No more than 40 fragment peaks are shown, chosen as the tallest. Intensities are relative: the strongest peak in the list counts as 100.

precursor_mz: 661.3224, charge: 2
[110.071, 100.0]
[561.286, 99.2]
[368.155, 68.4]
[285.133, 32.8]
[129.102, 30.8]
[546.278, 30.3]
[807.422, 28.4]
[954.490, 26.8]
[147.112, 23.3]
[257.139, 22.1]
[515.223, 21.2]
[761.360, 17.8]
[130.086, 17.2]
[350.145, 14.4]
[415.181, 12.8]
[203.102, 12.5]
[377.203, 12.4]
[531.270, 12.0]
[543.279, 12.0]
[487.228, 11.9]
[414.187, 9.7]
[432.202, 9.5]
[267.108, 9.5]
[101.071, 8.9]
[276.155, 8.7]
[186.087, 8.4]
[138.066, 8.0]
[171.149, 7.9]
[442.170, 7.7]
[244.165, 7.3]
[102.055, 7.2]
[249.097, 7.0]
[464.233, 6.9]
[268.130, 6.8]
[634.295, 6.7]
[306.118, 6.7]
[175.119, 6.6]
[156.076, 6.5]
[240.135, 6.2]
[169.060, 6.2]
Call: TEHFFVPSTEK (confident)
PTMs: none
Calculated mass: 1320.6350 Da
Mass error: -3.6 ppm
Intensity explained: 86%
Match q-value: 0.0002
Precursor neutral mass: 1320.630 Da
Peak annotations: {"y1": 147.11, "y2": 276.16, "y3": 377.20, "y4": 464.23, "y5": 561.29, "y7": 807.42, "y8": 954.49, "y9++": 546.28, "b3": 368.16, "b4": 515.22, "b6": 761.36, "y1-H2O": 129.10, "y1-NH3": 130.09, "y5-H2O": 543.28, "b3-H2O": 350.15, "a2": 203.10, "a4": 487.23, "int. EH-H2O": 249.10, "int. HF-CO": 257.14, "int. EH": 267.11, "int. HF": 285.13, "int. PSTE": 415.18, "int. HFF": 432.20, "int. HFFV": 531.27, "imm. E": 102.06, "imm. H": 110.07}

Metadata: Protein digestion was performed with trypsin. Instrument: Q Exactive HF; fragmentation: HCD.